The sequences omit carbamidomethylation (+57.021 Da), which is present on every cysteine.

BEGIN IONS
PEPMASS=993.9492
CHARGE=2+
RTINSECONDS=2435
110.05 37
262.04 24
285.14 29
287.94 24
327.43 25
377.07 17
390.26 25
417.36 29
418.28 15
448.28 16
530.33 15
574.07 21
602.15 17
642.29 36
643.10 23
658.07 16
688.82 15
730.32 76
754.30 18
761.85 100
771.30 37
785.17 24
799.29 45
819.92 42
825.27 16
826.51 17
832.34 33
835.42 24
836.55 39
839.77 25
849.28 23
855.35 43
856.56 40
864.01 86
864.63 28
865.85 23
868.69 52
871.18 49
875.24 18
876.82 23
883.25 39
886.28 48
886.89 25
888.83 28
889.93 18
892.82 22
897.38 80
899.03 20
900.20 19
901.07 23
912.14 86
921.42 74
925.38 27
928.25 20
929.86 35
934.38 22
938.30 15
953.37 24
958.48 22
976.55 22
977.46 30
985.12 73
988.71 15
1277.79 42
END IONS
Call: MADFHKEELDEHDKDK [almost certain]
Molecular formula: C84H127N23O31S; Theoretical neutral mass: 1985.8789 Da; Precursor error: +2.5 ppm; Matched intensity: 29%; Bonds covered: 10 of 15; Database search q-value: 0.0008; Species: Mus musculus; Measured neutral mass: 1985.884 Da; Stretches of unproven order: M1-A2, E7-L9, H12-D13, D15-K16
Identified fragments:
- 262.04: y2
- 390.26: y3
- 642.29: y5
- 771.30: y6
- 886.28: y7
- 761.85: y12++
- 835.42: y13++
- 892.82: y14++
- 602.15: b5
- 730.32: b6
- 799.29: b13++
- 754.30: y6-NH3
- 574.07: a5
- 985.12: precursor-H2O++
- 110.05: Imm-H

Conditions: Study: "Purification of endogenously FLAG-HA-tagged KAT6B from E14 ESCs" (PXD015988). Sample source (organism): Mus musculus. Sample conditions: strain: E14 embryonic stem cells; material: nuclear extract; genotype: endogenous N-terminal FLAG-HA-tagged Kat6b; treatment: FLAG affinity purification, bait KAT6B; extract: anti-FLAG pull-down eluate, in-gel trypsin digest. The sample was digested using trypsin. Data were collected with HCD fragmentation on Orbitrap Fusion Lumos. Expect fragment mass errors of up to 0.5 m/z.